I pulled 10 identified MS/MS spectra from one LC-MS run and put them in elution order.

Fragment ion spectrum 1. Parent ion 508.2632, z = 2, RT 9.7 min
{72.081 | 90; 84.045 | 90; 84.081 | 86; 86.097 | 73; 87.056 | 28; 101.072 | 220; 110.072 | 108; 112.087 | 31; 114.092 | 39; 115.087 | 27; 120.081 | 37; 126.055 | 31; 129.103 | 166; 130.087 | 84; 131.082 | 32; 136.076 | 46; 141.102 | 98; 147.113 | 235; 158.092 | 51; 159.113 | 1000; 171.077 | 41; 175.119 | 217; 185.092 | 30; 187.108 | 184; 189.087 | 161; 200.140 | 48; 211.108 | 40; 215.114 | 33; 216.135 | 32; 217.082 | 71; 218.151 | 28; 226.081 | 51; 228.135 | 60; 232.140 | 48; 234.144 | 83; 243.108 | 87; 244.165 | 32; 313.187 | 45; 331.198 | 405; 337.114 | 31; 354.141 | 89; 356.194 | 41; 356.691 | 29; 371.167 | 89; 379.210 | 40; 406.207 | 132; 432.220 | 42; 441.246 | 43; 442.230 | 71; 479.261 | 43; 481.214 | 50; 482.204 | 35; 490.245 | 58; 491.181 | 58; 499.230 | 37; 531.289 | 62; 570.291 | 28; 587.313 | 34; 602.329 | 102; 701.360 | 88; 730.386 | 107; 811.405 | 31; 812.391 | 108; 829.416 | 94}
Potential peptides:
* SVQNQQPSK 0.99
Explained intensity: 65% | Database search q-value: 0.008
Assigned peaks:
72.081 imm V
84.045 imm Q-17
84.081 imm K-17
87.056 imm N
101.072 imm Q
129.103 y1-18
130.087 y1-17
147.113 y1
159.113 a2
185.092 internal-PS
187.108 b2
200.140 internal-VQ-28
215.114 internal-QN-28
216.135 y2-18
228.135 internal-VQ
234.144 y2
243.108 internal-QN
313.187 y3-18
331.198 y3
371.167 internal-QNQ
406.207 y7-18^2+
441.246 y4-18
442.230 y4-17
499.230 internal-QNQQ
570.291 y5-17
587.313 y5
701.360 y6
811.405 y7-18
812.391 y7-17
829.416 y7

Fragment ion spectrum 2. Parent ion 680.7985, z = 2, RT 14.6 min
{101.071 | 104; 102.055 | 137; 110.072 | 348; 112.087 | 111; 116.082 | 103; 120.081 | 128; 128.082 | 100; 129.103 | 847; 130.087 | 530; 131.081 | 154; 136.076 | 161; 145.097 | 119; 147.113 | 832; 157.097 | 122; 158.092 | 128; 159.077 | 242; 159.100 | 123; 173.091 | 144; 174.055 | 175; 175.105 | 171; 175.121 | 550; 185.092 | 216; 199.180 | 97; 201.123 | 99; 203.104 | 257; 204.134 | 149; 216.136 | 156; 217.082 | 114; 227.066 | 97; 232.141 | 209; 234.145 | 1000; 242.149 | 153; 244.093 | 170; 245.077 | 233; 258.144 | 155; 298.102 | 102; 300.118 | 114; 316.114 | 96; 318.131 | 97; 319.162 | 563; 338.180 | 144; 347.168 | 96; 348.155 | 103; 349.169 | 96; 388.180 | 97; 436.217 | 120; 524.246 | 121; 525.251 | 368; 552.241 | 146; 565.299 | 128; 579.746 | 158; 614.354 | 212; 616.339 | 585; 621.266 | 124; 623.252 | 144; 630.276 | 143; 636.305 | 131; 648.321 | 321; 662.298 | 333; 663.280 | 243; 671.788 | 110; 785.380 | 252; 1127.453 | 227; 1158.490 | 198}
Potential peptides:
* TTDEEHGELDSK 0.99
Explained intensity: 45% | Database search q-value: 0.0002
Assigned peaks:
102.055 imm E
110.072 imm H
129.103 y1-18
130.087 y1-17
147.113 y1
175.105 a2
185.092 b2-18
203.104 b2
216.136 y2-18
234.145 y2
300.118 b3-18
318.131 b3
349.169 y3
579.746 y10^2+
621.266 y11-18^2+
630.276 y11^2+
648.321 y6
671.788 prec-18^2+
785.380 y7
1127.453 b10
1158.490 y10

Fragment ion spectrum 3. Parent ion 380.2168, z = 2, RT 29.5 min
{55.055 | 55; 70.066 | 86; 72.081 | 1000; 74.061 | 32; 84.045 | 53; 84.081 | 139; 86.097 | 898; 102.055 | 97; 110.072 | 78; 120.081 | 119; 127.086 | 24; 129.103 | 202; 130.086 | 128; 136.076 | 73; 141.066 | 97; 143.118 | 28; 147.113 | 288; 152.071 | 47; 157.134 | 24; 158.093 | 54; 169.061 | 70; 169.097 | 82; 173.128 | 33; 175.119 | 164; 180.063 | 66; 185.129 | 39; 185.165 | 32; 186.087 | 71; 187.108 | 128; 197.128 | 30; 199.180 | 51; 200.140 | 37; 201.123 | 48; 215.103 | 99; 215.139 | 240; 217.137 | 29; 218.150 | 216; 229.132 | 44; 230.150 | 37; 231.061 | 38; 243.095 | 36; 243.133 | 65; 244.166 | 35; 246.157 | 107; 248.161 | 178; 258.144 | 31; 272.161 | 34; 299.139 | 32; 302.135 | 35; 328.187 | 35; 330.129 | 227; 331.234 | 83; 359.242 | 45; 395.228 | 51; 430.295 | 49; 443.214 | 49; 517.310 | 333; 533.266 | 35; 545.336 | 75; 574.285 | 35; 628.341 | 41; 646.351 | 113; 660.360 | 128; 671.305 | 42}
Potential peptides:
* VDDVIAK 0.99
Explained intensity: 55% | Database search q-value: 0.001
Assigned peaks:
72.081 imm V
84.081 imm K-17
86.097 imm L/I
129.103 y1-18
130.086 y1-17
147.113 y1
157.134 internal-IA-28
185.129 internal-IA
187.108 a2
200.140 y2-18
201.123 y2-17
215.103 b2
218.150 y2
231.061 internal-DD
302.135 a3
328.187 internal-DVI
330.129 b3
331.234 y3
443.214 internal-DDVI
660.360 y6

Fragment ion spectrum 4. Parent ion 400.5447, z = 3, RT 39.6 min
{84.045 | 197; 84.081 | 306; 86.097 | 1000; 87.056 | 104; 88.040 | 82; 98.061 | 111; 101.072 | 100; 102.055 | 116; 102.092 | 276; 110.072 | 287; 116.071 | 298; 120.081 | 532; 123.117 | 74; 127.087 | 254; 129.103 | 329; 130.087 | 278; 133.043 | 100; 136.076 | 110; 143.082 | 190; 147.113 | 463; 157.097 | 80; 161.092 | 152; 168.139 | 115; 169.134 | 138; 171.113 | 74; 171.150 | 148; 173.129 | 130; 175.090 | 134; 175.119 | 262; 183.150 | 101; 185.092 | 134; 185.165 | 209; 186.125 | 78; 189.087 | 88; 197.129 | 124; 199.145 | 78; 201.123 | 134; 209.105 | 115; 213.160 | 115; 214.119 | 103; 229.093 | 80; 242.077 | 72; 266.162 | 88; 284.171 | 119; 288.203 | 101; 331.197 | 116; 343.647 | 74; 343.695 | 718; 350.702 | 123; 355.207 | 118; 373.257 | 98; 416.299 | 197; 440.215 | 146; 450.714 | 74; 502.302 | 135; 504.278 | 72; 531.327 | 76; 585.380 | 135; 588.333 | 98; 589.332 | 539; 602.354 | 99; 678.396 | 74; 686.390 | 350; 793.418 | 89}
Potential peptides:
* VNNFQEIAHK 0.90
Explained intensity: 37% | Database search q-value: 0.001
Assigned peaks:
84.045 imm E-18
84.081 imm K-17
86.097 imm L/I
87.056 imm N
101.072 imm Q
102.055 imm E
110.072 imm H
120.081 imm F
129.103 y1-18
130.087 y1-17
147.113 y1
186.125 a2
214.119 b2
266.162 y2-18
284.171 y2
355.207 y3

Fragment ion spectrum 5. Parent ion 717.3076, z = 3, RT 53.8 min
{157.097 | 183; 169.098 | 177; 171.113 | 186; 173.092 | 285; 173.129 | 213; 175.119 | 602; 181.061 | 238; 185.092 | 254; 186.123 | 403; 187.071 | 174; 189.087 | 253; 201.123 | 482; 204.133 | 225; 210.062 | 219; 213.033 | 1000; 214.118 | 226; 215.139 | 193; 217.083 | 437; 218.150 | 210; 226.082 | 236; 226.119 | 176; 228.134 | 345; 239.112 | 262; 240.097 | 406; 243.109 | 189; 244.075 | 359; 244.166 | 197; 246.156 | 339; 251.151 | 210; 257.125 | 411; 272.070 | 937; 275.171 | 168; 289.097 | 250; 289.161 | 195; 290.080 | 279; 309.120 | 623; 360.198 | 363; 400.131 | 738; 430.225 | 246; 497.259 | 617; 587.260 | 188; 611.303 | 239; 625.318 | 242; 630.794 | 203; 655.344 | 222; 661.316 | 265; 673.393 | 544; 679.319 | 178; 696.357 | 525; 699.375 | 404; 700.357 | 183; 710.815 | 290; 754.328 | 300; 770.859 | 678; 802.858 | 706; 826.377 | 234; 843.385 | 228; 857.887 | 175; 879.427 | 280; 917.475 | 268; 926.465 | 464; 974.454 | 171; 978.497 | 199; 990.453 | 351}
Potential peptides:
* EC[Carbamidomethyl]QQPSC[Carbamidomethyl]GGGVFM[Oxidation]AQHANR 0.99
Explained intensity: 38% | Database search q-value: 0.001
Assigned peaks:
175.119 y1
214.118 internal-GGV
272.070 b2-18
289.161 y2
290.080 b2
360.198 y3
400.131 b3-18
497.259 y4
625.318 y5
630.794 y12^2+
679.319 y6-17
696.357 y6
710.815 y13^2+
754.328 y14^2+
770.859 y15-64^2+
802.858 y15^2+
826.377 y7-17
843.385 y7
857.887 y16-18^2+
990.453 y8

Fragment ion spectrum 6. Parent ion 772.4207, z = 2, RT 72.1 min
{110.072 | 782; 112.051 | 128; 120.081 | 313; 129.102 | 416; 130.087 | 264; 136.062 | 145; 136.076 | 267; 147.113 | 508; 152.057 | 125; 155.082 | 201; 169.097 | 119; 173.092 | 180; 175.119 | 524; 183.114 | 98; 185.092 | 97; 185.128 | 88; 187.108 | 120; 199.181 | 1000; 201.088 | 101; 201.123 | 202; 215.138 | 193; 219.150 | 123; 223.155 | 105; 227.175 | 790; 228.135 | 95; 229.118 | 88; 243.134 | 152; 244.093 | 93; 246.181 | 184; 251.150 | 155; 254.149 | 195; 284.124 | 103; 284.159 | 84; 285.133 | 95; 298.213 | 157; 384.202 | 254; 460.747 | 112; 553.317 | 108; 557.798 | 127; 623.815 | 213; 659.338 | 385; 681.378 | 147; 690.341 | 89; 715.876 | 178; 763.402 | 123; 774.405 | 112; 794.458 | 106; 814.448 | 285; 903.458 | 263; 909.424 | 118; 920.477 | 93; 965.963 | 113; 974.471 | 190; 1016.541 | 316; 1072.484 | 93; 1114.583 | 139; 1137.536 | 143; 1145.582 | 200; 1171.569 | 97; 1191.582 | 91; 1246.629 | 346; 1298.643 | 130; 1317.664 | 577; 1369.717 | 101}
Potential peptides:
* LLATELEDREQVK 0.99
Explained intensity: 52% | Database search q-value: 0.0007
Assigned peaks:
129.102 y1-18
130.087 y1-17
147.113 y1
155.082 internal-AT-18
173.092 internal-AT
185.128 internal-LA
199.181 a2
215.138 internal-EL-28
227.175 b2
228.135 internal-QV
243.134 internal-EL
246.181 y2
298.213 b3
623.815 y10^2+
659.338 y11^2+
715.876 y12^2+
763.402 prec-18^2+
774.405 y6
903.458 y7
1016.541 y8
1145.582 y9
1246.629 y10
1298.643 b11
1317.664 y11

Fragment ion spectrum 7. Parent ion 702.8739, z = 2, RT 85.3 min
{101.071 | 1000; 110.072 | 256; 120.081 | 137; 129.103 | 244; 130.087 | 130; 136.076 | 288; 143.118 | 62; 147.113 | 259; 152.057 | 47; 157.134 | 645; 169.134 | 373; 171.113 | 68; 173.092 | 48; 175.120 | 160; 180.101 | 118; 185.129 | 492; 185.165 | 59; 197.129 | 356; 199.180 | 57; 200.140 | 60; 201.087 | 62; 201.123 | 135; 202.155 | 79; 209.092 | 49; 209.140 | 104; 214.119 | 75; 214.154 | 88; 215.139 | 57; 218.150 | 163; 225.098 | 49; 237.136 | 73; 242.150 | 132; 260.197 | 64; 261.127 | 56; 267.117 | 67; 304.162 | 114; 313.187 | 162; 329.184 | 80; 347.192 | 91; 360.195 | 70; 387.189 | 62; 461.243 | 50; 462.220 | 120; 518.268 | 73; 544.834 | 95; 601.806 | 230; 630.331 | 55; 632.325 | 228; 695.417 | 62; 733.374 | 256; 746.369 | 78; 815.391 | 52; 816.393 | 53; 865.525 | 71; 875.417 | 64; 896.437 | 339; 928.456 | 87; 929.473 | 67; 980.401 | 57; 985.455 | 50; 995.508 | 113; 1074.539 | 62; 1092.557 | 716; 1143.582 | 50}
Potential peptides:
* ALQPVYTGIDEAK 0.99
Explained intensity: 73% | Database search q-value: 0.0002
Assigned peaks:
101.071 imm Q
129.103 y1-18
130.087 y1-17
136.076 imm Y
143.118 internal-GI-28
147.113 y1
157.134 a2
169.134 internal-PV-28
171.113 internal-GI
173.092 internal-EA-28
185.129 b2
197.129 internal-PV
200.140 y2-18
201.087 internal-EA
201.123 y2-17
214.154 internal-LQ-28
218.150 y2
242.150 internal-LQ
313.187 b3
329.184 y3-18
347.192 y3
387.189 internal-TGID
461.243 internal-PVYT
462.220 y4
601.806 y11-18^2+
632.325 y6
733.374 y7
896.437 y8
995.508 y9
1074.539 y10-18
1092.557 y10

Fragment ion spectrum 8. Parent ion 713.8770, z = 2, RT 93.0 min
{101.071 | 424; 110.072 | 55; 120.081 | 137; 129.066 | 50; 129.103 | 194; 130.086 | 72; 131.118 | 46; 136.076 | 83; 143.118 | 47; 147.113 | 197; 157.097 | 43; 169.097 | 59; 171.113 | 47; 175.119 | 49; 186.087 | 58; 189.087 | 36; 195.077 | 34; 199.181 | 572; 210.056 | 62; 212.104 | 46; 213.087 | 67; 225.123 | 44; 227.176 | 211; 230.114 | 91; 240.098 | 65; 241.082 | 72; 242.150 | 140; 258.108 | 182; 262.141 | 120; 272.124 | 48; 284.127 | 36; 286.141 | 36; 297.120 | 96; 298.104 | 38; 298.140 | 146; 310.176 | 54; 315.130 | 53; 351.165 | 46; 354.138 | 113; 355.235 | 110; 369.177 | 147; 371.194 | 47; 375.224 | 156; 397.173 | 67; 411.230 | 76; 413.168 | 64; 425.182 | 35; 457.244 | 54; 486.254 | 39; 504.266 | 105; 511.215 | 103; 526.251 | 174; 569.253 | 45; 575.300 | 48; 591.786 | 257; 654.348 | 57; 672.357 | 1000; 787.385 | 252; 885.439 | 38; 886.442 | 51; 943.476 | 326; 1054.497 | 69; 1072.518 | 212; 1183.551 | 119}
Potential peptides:
* LLQEGVDPAELDK 0.99
Explained intensity: 78% | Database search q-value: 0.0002
Assigned peaks:
101.071 imm Q
129.103 y1-18
130.086 y1-17
147.113 y1
157.097 internal-GV
169.097 internal-PA
199.181 a2
213.087 internal-DP
227.176 b2
230.114 internal-QE-28
240.098 internal-QE-18
242.150 internal-LQ
258.108 internal-QE
262.141 y2
272.124 internal-GVD
284.127 internal-DPA
286.141 internal-EGV
297.120 internal-QEG-18
298.140 internal-PAE
315.130 internal-QEG
355.235 b3
369.177 internal-GVDP
371.194 internal-LQE
375.224 y3
413.168 internal-DPAE
486.254 y4-18
504.266 y4
526.251 internal-PAELD
575.300 y5
591.786 y11-18^2+
654.348 y6-18
672.357 y6
787.385 y7
943.476 y9
1072.518 y10
1183.551 y11-17

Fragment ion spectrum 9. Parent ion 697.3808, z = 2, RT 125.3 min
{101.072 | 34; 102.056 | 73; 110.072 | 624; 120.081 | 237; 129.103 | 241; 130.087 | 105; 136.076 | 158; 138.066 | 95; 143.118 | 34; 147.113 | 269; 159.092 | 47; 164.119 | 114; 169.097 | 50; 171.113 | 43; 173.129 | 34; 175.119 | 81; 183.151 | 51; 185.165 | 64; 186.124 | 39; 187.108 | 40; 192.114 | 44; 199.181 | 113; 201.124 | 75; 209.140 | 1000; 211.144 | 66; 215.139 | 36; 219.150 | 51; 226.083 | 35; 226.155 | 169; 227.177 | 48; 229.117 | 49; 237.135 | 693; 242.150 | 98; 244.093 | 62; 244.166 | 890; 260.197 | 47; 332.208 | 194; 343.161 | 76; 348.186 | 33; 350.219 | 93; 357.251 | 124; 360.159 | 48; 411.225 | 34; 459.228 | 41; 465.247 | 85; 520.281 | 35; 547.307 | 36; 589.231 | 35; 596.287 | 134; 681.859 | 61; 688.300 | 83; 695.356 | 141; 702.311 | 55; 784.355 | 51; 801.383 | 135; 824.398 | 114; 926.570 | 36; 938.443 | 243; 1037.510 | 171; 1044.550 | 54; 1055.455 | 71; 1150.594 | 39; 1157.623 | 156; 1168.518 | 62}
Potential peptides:
* HVIDMVENVLPK 0.99
Explained intensity: 74% | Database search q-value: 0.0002
Assigned peaks:
102.056 imm E
110.072 imm H
129.103 y1-18
130.087 y1-17
147.113 y1
183.151 internal-LP-28
201.124 internal-ID-28
209.140 a2
211.144 internal-LP
226.083 internal-EN-18
226.155 y2-18
229.117 internal-ID
237.135 b2
244.093 internal-EN
244.166 y2
332.208 b3-18
343.161 internal-VEN
348.186 b6^2+
350.219 b3
357.251 y3
360.159 internal-IDM
459.228 internal-VIDM
465.247 b4
596.287 b5
695.356 b6
824.398 b7
938.443 b8
1037.510 b9
1044.550 y9
1150.594 b10
1157.623 y10

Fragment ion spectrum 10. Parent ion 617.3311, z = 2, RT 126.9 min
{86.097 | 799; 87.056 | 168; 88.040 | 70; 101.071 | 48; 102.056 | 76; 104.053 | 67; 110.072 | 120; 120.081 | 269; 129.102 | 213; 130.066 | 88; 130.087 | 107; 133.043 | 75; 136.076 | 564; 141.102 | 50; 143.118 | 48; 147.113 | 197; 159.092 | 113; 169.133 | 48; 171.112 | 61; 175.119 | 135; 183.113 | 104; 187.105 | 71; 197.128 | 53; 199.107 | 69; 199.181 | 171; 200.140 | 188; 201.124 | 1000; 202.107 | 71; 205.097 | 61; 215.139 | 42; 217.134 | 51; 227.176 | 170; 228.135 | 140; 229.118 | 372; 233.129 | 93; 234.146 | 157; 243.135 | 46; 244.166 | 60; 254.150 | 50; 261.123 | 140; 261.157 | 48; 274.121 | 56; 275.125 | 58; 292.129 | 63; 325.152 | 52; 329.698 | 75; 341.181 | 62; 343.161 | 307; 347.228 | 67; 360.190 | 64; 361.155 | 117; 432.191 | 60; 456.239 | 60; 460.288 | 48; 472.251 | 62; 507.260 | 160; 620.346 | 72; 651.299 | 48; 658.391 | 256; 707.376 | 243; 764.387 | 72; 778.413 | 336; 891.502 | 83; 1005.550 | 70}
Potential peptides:
* DLNLASLC[Carbamidomethyl]ISK 0.99
Explained intensity: 58% | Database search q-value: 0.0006
Assigned peaks:
86.097 imm L/I
87.056 imm N
88.040 a1
129.102 y1-18
130.087 y1-17
133.043 imm C(cam)
147.113 y1
200.140 internal-LN-28
201.124 a2
228.135 internal-LN
229.118 b2
234.146 y2
274.121 internal-LC[Carbamidomethyl]
325.152 b3-18
343.161 b3
347.228 y3
361.155 internal-SLC[Carbamidomethyl]
432.191 internal-ASLC[Carbamidomethyl]
456.239 b4
507.260 y4
620.346 y5
707.376 y6
778.413 y7
891.502 y8
1005.550 y9

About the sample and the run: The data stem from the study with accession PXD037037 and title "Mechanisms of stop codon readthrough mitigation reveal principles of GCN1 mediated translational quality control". The study covers Caenorhabditis elegans and Homo sapiens. The sample was digested using trypsin. Data were collected with HCD fragmentation on Q Exactive HF.